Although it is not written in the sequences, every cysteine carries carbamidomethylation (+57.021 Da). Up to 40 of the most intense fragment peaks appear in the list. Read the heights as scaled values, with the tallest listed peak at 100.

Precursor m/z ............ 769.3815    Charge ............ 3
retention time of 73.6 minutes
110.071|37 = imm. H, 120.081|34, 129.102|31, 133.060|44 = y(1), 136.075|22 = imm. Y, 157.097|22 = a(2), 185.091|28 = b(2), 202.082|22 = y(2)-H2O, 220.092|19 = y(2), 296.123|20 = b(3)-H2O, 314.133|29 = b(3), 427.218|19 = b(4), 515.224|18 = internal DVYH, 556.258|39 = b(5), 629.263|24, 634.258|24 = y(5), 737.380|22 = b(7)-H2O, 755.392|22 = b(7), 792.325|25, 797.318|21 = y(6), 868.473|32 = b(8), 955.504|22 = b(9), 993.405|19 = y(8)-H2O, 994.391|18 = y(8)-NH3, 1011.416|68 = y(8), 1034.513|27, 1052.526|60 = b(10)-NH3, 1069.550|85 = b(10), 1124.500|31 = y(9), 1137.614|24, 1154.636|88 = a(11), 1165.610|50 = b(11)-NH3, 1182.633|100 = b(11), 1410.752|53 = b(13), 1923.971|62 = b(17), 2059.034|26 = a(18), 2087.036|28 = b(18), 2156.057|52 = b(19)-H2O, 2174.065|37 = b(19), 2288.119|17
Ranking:
1) PSELEKALSNLIDVYHNYSN | 99%
Theoretical neutral mass: 2305.1226 Da
Mass error: +0.0 ppm
Share of listed intensity explained: 87%
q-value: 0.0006
Source protein: Protein S100-A8 (S100a8, P27005)
Protein positions: 2-21
Taxon: Mus musculus
Measured neutral mass: 2305.123 Da
Stretches of unproven order: P1-S2, K6-A7, H16-N17

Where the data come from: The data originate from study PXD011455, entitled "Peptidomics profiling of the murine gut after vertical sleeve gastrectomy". Species sampled: Mus musculus. Sample details: extract: 80% acetonitrile supernatant, HLB solid phase extraction, reduced and alkylated peptides. The peptides went into the measurement without being digested by a protease. Data acquired on Q Exactive.